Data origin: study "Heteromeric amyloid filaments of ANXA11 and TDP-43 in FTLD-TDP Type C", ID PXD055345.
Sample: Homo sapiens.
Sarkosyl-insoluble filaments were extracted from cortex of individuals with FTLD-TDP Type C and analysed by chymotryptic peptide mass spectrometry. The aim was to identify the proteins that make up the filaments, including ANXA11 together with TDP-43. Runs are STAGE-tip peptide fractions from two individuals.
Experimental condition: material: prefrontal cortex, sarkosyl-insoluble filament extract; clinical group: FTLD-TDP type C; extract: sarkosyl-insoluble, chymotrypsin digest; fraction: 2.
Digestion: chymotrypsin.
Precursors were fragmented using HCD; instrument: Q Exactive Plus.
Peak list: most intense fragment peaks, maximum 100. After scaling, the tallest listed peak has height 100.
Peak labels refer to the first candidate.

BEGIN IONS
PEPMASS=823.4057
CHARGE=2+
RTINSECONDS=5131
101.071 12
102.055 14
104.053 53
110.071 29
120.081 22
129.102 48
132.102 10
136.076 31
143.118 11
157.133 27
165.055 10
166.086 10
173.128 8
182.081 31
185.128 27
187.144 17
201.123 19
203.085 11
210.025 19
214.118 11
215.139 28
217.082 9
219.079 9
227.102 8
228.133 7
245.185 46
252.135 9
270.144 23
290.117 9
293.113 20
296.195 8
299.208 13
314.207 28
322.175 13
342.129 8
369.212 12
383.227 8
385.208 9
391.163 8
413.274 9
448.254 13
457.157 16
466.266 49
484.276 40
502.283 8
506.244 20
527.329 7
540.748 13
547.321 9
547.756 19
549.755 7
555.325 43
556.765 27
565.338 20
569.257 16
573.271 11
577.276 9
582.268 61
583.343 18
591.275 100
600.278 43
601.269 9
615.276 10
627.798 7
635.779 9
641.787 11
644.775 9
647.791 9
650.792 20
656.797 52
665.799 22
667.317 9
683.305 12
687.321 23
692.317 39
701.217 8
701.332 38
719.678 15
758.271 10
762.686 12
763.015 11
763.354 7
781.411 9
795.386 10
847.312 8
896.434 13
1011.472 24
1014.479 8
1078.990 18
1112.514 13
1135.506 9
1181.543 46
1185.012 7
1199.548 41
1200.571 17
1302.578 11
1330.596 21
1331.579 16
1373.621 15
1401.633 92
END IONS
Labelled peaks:
b11-18^2+: 591.275
b13: 1401.633
imm M: 104.053
b12-18^2+: 656.797
y2: 245.185
b11-18: 1181.543
b11^2+: 600.278
b5: 555.325
b11: 1199.548
b13-18^2+: 692.317
b13^2+: 701.332
b10^2+: 556.765
b9: 1011.472
b12^2+: 665.799
b12: 1330.596
b9^2+: 506.244
b10-18^2+: 547.756
internal PEDD: 457.157
imm E: 102.055
b8: 896.434
b10: 1112.514
y1: 132.102
internal SMA: 290.117
b7: 781.411
internal TSMA: 391.163
internal PED: 342.129
a5: 527.329
Suggested sequence: TPRSLPEDDTSMAIL
ID confidence: very high
Could also be: none in contention
Modified residues: none | Molecular formula: C69H116N18O26S | Bonds covered: 9 of 14 | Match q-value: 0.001 | Source protein: cGMP-dependent 3',5'-cyclic phosphodiesterase (PDE2A, O00408) | Observed mass: 1644.797 Da